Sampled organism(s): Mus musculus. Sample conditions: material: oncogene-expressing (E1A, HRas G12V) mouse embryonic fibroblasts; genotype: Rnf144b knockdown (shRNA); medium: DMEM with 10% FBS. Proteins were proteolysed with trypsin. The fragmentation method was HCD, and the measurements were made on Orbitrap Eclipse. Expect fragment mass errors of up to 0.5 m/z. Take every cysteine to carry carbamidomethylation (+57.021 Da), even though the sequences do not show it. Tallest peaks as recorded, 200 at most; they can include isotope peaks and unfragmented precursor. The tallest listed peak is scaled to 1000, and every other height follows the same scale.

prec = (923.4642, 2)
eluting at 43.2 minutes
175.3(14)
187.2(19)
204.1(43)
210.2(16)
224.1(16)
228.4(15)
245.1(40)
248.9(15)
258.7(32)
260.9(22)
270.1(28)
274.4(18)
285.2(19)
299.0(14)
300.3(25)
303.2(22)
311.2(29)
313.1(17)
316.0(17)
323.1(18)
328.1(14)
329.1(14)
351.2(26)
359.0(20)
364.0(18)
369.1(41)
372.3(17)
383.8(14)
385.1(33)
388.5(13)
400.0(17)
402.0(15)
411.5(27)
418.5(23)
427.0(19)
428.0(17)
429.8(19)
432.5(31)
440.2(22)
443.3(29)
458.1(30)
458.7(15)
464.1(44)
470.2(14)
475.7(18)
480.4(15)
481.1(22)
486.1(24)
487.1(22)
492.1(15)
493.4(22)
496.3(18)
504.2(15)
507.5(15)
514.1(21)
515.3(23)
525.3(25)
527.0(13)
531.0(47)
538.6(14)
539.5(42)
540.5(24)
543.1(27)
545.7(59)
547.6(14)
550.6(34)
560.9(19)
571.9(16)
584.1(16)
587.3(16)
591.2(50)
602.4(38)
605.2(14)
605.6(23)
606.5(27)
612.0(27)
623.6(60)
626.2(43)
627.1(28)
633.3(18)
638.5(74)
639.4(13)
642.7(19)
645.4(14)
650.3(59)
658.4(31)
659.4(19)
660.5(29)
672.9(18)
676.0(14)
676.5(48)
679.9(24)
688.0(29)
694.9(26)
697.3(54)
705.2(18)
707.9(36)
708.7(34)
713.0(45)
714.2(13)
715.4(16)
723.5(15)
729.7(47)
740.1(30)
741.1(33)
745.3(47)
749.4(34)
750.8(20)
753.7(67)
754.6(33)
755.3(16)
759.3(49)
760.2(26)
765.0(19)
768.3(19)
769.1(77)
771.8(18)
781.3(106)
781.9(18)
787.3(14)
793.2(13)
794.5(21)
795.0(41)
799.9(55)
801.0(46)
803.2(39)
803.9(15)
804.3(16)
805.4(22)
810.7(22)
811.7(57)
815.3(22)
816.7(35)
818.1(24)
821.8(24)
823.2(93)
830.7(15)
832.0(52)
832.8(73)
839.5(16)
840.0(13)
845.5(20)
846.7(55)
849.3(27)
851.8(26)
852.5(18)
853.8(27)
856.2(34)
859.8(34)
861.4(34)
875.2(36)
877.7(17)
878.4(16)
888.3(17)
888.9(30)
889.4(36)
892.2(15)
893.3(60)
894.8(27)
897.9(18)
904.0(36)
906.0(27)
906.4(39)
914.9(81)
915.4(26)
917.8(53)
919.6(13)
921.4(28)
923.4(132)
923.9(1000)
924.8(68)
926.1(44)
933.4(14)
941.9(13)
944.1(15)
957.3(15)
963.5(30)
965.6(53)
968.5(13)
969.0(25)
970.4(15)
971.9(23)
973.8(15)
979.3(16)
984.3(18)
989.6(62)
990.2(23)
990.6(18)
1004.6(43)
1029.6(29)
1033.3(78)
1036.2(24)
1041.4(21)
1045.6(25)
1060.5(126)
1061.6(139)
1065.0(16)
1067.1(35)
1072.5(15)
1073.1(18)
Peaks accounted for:
* 303.2 = y2
* 311.2 = b4-H2O
* 432.5 = y3
* 515.3 = b6
* 531.0 = y9^2
* 660.5 = y5
* 715.4 = b8
* 914.9 = parent-H2O^2
* 989.6 = y8
* 1060.5 = y9
Putative IDs:
  ALGSEGEAAATEVDLERK: 99%
Mods: none
Molecular formula: C76H128N22O31
Calculated monoisotopic mass: 1844.9116 Da
Error: +1.2 ppm
Bond coverage: 7 of 17
Protein: STE20-like serine/threonine-protein kinase (Slk, O54988)
Residues: 663-680
Taxon: Mus musculus
Order not shown by the fragments: A1-G6, E7-A8, T11-V13, D14-L15, R17-K18